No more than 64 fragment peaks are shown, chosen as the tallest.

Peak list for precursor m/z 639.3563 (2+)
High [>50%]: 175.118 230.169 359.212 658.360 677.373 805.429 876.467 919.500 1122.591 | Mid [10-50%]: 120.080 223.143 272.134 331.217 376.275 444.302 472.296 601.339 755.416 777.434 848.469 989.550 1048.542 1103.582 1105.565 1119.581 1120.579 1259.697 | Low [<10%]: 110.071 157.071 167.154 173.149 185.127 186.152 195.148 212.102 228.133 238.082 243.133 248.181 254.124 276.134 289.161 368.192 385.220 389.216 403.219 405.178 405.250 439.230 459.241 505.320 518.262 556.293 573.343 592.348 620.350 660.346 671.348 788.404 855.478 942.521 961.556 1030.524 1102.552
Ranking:
  [TMT6plex]-EIEGFALNR - 0.99
Mods: a TMT 6/10/11-plex tag on the N-terminus
Error: +0.2 ppm
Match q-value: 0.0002
Annotated peaks:
ion	m/z
y1	175.12
y2	289.16
y5	620.35
y6	677.37
y8	919.50
b1	359.21
b2	472.30
b3	601.34
b4	658.36
b5	805.43
b6	876.47
b7	989.55
y2-NH3	272.13
y3-NH3	385.22
y6-NH3	660.35
y7-H2O	788.40
a1	331.22
a2	444.30
a3	573.34
a5	777.43
a6	848.47
a7	961.56
internal AL	185.13
internal LN	228.13
internal IE	243.13
internal GFA	276.13
internal GFAL	389.22
internal EGFA	405.18
immonium F	120.08
cleaved tag	230.17

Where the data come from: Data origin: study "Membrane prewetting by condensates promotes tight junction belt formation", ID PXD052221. The sample under study is from Canis lupus familiaris. Sample details: strain: MDCK-II. Enzyme: trypsin. The spectra were recorded on Orbitrap Fusion Lumos.